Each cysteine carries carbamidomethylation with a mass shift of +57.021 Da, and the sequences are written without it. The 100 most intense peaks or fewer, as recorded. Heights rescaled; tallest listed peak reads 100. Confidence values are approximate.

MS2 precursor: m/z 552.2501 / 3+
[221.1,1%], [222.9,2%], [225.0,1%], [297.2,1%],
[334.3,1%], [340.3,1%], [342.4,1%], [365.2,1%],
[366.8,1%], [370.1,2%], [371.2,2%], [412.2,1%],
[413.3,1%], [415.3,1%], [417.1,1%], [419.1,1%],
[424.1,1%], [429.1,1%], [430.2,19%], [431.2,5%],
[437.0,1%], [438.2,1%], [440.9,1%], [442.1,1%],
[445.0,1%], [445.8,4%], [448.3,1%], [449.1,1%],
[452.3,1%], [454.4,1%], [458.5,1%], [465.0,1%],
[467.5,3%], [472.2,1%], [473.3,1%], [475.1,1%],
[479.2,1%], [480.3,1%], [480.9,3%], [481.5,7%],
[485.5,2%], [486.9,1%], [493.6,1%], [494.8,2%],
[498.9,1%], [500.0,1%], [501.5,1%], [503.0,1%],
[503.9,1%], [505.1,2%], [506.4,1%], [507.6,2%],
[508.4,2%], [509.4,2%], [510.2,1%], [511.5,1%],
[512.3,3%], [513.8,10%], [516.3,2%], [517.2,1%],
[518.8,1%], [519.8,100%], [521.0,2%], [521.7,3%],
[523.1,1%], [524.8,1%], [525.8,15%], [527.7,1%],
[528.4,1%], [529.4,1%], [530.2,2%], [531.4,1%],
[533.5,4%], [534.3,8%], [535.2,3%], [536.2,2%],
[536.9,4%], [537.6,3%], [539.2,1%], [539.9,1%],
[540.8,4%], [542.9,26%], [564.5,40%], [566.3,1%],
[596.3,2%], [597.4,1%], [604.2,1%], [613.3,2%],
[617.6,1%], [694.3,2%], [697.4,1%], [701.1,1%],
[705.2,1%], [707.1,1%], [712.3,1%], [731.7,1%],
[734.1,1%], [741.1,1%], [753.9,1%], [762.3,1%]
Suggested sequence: MTSERERAPS(ph)PASR (prob. 0.95)
Chemical formula: C62H108N23O26PS
Precursor mass error: -0.6 ppm
Cleavages seen: 3 of 13
Protein match: Serine/arginine repetitive matrix protein 2 (Srrm2, Q8BTI8)
Peaks accounted for: 430.2 (y4), 481.5 (b8^2), 519.8 (parent-H3PO4^3), 525.8 (y9^2), 564.5 (b10-H3PO4^2), 596.3 (y6-H3PO4), 597.4 (y6-H3PO4 isotope)

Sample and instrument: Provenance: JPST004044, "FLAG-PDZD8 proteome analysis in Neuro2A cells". The sample is from Mus musculus. Recorded for this sample: strain: Neuro2A; material: cells; extract: FLAG immunoprecipitate. Digestion: trypsin. The instrument in this experiment was LTQ Orbitrap. Low-resolution MS/MS; allow 0.5 m/z on fragment masses.